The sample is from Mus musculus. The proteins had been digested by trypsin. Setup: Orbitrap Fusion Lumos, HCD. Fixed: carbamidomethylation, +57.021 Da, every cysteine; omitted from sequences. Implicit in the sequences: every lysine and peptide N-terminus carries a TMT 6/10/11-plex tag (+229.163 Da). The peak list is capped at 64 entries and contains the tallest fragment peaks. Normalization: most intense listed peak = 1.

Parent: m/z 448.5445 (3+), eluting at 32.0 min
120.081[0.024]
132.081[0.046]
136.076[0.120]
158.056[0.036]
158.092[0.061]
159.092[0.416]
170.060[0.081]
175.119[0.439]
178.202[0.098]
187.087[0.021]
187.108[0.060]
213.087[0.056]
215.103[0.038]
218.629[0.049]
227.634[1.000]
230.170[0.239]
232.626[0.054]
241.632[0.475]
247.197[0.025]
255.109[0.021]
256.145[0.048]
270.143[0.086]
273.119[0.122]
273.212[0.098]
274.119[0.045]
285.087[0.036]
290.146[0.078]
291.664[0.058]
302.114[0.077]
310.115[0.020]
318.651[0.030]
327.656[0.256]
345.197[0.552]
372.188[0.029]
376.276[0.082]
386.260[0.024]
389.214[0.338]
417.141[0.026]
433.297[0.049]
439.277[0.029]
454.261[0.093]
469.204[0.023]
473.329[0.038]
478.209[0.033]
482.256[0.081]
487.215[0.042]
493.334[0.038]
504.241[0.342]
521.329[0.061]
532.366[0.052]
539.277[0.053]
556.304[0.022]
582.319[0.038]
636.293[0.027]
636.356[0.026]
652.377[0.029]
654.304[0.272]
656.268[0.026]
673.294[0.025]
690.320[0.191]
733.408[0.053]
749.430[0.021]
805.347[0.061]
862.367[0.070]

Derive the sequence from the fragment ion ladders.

Precursor at m/z 448.5445 and 3+, hence neutral mass 1342.612 Da.

y series (read from the C-terminus; start 19.018, water plus a proton):
y1 175.119: +156.101 = R
y2 290.146: +115.027 = D
y3 389.214: +99.068 = V
y4 504.241: +115.027 = D
y5 690.320: +186.079 = W
y6 805.347: +115.027 = D
y7 862.367: +57.020 = G
Mass difference, last y ion to MH+: 481.25 = a gap, perhaps D + H, after taking off the terminal +229.16

b-ion series, N-terminus onward, starting at 1.007 (a proton):
b1 345.197: +344.190 = D with the terminal +229.16
b2 482.256: +137.059 = H
b3 539.277: +57.021 = G
b4 654.304: +115.027 = D

The peptide that matches is DHGDWDVDR, with a calculated mass of 1342.610 Da.

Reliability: secure
Fragment matches: 175.119 [y1], 290.146 [y2], 389.214 [y3], 504.241 [y4], 690.320 [y5], 805.347 [y6], 862.367 [y7], 345.197 [b1], 482.256 [b2], 241.632 [b2²⁺], 539.277 [b3], 270.143 [b3²⁺], 654.304 [b4], 327.656 [b4²⁺], 478.209 [b6²⁺], 158.092 [y1-NH3], 273.119 [y2-NH3], 372.188 [y3-NH3], 487.215 [y4-NH3], 673.294 [y5-NH3], 232.626 [b2-H2O²⁺], 636.293 [b4-H2O], 318.651 [b4-H2O²⁺], 469.204 [b6-H2O²⁺], 454.261 [a2], 187.108 [DV-CO internal], 215.103 [DV internal], 274.119 [DW-CO internal], 302.114 [DW internal], 310.115 [HGD internal], 417.141 [DWD internal], 159.092 [Imm-W], 230.170 [tag ion]